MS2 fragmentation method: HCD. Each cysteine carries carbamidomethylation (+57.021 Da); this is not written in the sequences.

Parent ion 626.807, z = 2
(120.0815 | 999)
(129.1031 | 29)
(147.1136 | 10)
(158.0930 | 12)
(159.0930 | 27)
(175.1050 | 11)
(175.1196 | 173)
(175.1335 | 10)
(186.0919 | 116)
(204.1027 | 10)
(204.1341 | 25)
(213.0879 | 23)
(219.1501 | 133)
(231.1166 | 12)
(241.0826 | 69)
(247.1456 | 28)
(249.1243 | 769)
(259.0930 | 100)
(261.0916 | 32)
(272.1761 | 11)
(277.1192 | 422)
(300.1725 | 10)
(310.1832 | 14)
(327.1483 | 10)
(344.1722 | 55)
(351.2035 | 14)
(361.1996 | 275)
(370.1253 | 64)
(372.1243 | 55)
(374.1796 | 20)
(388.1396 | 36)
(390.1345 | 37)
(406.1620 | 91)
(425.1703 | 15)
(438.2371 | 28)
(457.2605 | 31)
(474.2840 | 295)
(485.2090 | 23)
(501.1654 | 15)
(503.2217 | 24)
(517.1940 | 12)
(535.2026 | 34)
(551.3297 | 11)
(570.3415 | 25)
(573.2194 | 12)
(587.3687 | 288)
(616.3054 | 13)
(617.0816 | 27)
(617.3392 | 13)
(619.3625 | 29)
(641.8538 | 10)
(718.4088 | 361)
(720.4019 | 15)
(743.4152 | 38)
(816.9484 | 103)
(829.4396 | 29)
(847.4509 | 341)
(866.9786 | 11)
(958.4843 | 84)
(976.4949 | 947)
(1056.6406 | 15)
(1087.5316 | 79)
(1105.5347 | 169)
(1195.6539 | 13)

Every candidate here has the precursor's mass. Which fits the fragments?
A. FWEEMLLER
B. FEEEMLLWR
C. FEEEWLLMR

Choice B, FEEEMLLWR. Matches among the b and y ions: 2 for A, 11 for B and 8 for C.

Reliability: very strong
What each peak is: 175.1196 y1 | 361.1996 y2 | 474.2840 y3 | 587.3687 y4 | 718.4088 y5 | 847.4509 y6 | 976.4949 y7 | 1105.5347 y8 | 277.1192 b2 | 406.1620 b3 | 535.2026 b4 | 158.0930 y1-17 | 344.1722 y2-17 | 457.2605 y3-17 | 570.3415 y4-17 | 829.4396 y6-18 | 958.4843 y7-18 | 1087.5316 y8-18 | 517.1940 b4-18 | 249.1243 a2 | 241.0826 EE-18 internal | 259.0930 EE internal | 261.0916 EM internal | 272.1761 LW-28 internal | 300.1725 LW internal | 372.1243 EEM-18 internal | 390.1345 EEM internal | 503.2217 EEML internal | 120.0815 imm F | 159.0930 imm W